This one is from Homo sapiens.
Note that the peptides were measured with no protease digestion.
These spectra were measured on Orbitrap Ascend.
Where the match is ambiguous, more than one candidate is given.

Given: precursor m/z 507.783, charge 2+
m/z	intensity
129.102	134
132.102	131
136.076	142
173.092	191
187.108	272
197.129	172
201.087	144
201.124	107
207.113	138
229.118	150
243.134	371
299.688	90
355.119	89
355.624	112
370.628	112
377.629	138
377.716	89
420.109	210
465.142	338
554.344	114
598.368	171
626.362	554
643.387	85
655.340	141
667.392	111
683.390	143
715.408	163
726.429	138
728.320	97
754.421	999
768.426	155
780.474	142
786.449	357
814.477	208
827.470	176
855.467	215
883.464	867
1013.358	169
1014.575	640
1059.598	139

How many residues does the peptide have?
A total of 9 residues.

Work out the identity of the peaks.
132.102 y1
173.092 a2
201.087 b2
201.124 int(EV-CO)
229.118 int(EV)
243.134 y2-H2O
377.716 b7^2
598.368 a6
626.362 b6
715.408 y6
726.429 a7
754.421 b7
814.477 y7
855.467 a8
883.464 b8

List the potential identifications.
AEVRAVQEI, probability 98%

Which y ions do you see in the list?
y1, y6 and y7.